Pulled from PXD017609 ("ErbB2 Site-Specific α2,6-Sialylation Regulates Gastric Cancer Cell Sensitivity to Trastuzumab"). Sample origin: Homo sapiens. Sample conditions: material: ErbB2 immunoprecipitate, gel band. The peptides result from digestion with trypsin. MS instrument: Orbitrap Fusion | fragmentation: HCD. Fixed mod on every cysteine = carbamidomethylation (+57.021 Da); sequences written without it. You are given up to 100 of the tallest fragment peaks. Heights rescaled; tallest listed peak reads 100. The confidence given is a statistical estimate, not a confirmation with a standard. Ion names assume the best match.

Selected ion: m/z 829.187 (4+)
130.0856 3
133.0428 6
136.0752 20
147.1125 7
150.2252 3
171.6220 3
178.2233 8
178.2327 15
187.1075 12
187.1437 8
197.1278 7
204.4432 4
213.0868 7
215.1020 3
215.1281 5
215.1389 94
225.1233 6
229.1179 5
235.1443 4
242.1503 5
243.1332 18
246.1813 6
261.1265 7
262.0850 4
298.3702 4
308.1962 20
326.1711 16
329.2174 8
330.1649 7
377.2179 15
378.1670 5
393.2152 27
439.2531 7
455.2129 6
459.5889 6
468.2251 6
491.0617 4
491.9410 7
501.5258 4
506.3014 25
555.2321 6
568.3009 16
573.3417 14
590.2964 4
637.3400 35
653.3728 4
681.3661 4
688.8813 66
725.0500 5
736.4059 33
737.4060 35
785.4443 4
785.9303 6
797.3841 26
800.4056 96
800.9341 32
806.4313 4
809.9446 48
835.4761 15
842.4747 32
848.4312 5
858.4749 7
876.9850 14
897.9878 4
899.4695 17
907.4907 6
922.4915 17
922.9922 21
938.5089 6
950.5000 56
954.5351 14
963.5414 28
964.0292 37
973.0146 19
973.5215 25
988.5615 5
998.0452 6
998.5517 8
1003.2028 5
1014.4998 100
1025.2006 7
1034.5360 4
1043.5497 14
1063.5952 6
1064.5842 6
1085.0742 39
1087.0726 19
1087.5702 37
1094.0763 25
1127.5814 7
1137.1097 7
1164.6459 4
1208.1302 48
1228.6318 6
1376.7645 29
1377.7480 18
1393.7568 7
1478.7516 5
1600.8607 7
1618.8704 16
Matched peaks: 147.11 y1+, 246.18 y2+, 393.22 y3+, 506.30 y4+, 637.34 y5+, 800.41 y6+, 899.47 y7+, 1014.50 y8+, 1127.58 y9+, 1228.63 y10+, 848.43 y14++, 243.13 b2+, 455.21 b4+, 568.30 b5+, 938.51 b8+, 1393.76 b12+, 1618.87 b14+, 809.94 b14++, 858.47 b15++, 963.54 b17++, 1043.55 b18++, 1094.08 b19++, 1208.13 b21++, 130.09 y1-NH3+, 329.22 y3-CH4SO+, 573.34 y5-CH4SO+, 736.41 y6-CH4SO+, 835.48 y7-CH4SO+, 950.50 y8-CH4SO+, 1087.07 y18-NH3++, 1478.75 y25-H2O++, 225.12 b2-H2O+, 688.88 b12-NH3++, 737.41 b13-NH3++, 1600.86 b14-H2O+, 800.93 b14-H2O++, 897.99 b16-H2O++, 954.54 b17-H2O++, 1034.54 b18-H2O++, 1085.07 b19-H2O++, 215.14 a2+, 187.11 internal DV-CO, 213.09 internal PD, 215.10 internal DV, 229.12 internal DL, 261.13 internal IM(ox), 262.09 internal CT, 308.20 internal PPI, 326.17 internal IPD, 330.16 internal TID, 378.17 internal DVY, 439.25 internal IPDL, 468.23 internal PPIC, 555.23 internal YMIM(ox), 133.04 imm(C(cam)), 136.08 imm(Y), 1087.57 y18-NH3++ iso1
Best match: EIPDLLEKGERLPQPPICTIDVYMIM(ox)VK, firm, 98%
Matched intensity: 73%; Cleavages seen: 18 of 27; Protein match: Receptor tyrosine-protein kinase erbB-2 (ERBB2, P04626); Precursor neutral mass: 3312.719 Da